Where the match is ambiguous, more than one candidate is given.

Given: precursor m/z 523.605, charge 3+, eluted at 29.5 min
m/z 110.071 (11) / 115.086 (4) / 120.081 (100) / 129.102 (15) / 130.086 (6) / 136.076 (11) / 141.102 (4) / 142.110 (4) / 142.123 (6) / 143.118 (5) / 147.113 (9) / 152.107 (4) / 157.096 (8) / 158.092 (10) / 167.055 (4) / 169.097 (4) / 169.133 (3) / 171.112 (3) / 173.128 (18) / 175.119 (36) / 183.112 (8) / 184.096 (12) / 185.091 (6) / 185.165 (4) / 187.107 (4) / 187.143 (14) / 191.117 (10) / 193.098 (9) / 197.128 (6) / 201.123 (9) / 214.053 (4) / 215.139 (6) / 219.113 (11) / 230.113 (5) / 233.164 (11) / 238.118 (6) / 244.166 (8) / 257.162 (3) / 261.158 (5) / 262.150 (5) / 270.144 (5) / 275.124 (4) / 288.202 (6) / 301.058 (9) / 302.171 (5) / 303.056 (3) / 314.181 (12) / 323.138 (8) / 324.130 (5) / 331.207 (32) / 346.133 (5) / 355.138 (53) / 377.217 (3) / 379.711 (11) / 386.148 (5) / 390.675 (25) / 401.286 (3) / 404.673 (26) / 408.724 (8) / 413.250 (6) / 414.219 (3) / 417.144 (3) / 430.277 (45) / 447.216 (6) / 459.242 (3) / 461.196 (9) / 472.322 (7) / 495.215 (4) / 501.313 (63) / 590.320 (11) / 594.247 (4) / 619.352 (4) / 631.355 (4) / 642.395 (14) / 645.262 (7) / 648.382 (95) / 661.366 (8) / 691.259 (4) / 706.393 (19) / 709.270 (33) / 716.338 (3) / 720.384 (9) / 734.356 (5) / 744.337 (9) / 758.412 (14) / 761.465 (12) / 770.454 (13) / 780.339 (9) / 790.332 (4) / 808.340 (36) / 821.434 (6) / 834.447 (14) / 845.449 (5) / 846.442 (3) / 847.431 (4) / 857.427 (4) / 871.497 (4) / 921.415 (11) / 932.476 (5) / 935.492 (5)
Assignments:
175.119	y1 +R
331.207	y3 +GV
430.277	y4 +V
501.313	y5 +A
648.382	y6 +F
761.465	y7 +I
386.148	b3 +TM(+15.99)H
594.247	b5 +HA
709.270	b6 +D
355.138	b6^2
808.340	b7 +V
404.673	b7^2
921.415	b8 +I
158.092	y1-NH3
257.162	y2-NH3
314.181	y3-NH3
413.250	y4-NH3
631.355	y6-NH3
185.091	b2-CH4SO
691.259	b6-H2O
346.133	b6-H2O^2
744.337	b7-CH4SO
790.332	b7-H2O
857.427	b8-CH4SO
780.339	a7
129.102	internal-VG-CO
143.118	internal-AV-CO
157.096	internal-VG
171.112	internal-AV
191.117	internal-FA-CO
219.113	internal-FA
233.164	internal-IF-CO
261.158	internal-IF
275.124	internal-HH
324.130	internal-HAD
110.071	H immonium
120.081	F immonium
Best match: TM(+15.99)HHADVIFAVGVR [very high, 99%]
PTMs: oxidation on M2
Molecular formula: C69H109N21O19S
Matched intensity: 61%
Precursor neutral mass: 1567.793 Da
Residues whose order the peaks leave open: T1-H3, H4-A5, G12-V13

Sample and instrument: Peptides were generated by digestion with trypsin. Acquired on Q Exactive with HCD.